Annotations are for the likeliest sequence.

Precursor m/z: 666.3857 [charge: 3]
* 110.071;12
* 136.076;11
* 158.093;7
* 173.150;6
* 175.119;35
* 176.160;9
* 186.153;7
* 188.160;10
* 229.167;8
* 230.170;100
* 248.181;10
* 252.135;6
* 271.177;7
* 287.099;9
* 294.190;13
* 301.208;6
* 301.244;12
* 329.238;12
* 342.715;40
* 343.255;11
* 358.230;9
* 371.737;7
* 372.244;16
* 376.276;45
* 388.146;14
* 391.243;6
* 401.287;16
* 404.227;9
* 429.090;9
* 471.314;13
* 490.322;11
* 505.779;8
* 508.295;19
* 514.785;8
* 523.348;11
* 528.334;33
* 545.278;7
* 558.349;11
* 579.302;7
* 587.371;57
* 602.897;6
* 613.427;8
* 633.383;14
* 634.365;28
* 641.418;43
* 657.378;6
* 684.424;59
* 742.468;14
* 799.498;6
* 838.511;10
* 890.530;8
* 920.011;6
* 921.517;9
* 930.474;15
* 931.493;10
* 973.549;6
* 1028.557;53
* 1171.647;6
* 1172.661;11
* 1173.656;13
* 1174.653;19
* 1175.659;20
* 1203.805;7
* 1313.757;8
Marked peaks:
mz,ion
230.17,whole tag
287.10,int. GND
294.19,y3^2
301.21,b1
342.72,y4^2
372.24,b2
376.28,y1
388.15,int. TGND
471.31,b3
490.32,y2
528.33,b4
587.37,y3
613.43,a5
641.42,b5
684.42,y4
742.47,b6
1028.56,b9
Best match: [+229.1629]-AAVGLTGNDIATPPNK[+229.1629] (0.99)
Modifications: a TMT 6/10/11-plex tag on the N-terminus and a TMT 6/10/11-plex tag on K16
Molecular formula: C82[13C]8H151N21[15N]2O27
Theoretical neutral mass: 1996.1359 Da
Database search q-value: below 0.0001
Protein match: Microtubule-associated protein 4 (Map4, Q5M7W5)
Taxon: Rattus norvegicus

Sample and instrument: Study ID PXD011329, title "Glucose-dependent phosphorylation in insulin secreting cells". Sample: Rattus norvegicus. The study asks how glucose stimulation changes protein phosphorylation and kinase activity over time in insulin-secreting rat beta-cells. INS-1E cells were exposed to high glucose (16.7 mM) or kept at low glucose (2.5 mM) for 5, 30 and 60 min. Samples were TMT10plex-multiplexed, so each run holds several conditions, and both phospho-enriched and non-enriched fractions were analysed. Recorded for this sample: strain: INS-1E; material: cell lysate; medium: Krebs-Ringer bicarbonate HEPES buffer; multiplexed conditions: high glucose 16.7 mM and low glucose 2.5 mM at 5, 30 and 60 min. Digestion protease: trypsin. Spectra from LTQ Orbitrap Elite.